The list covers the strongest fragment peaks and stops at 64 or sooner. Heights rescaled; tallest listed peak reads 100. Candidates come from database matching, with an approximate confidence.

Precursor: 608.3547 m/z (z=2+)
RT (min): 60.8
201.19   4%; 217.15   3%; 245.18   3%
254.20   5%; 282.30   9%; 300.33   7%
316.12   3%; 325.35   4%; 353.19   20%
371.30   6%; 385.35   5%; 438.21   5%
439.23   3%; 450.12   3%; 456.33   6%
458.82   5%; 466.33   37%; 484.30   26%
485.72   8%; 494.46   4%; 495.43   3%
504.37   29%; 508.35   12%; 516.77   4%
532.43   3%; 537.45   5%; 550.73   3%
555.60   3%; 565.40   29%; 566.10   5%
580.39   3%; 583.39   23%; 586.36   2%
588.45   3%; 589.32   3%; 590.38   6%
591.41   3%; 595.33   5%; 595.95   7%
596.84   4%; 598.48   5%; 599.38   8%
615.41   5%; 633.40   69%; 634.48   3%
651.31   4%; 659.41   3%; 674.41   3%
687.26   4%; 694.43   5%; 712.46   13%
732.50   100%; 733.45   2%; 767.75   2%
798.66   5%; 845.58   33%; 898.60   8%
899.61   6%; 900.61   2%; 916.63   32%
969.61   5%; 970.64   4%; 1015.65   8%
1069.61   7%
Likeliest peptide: EAVALVEPFLK, 0.99
Monoisotopic mass: 1214.6911 Da | Precursor error: +3.1 ppm | Intensity explained: 76% | Bonds covered: 7 of 10 | Residues the ladder does not order: E1-A2, P8-L10
Explained peaks:
mz,ion
201.19,b2+
282.30,b3-H2O+
300.33,b3+
353.19,b4-H2O+
371.30,b4+
456.33,a5+
458.82,y8++
466.33,b5-H2O+
484.30,b5+
504.37,y4+
508.35,y9++
565.40,b6-H2O+
583.39,b6+
615.41,y5-H2O+
633.40,y5+
634.48,y5+ isotope
694.43,b7-H2O+
712.46,b7+
732.50,y6+
733.45,y6+ isotope
845.58,y7+
898.60,y8-H2O+
916.63,y8+
1015.65,y9+
1069.61,b10+

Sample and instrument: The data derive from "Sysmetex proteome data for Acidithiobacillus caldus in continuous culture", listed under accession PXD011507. Material from Acidithiobacillus caldus was analysed. Conditions of this sample: strain: DSM 8584; genome: GCF_000175575.2; setting: axenic continuous culture, 38 °C; medium: Mackintosh basal salt medium with 5 mM potassium tetrathionate, pH 2.0. The digestion used trypsin. Measured on LTQ Orbitrap Elite (CID). Fragment masses are of low resolution, good to about 0.5 m/z.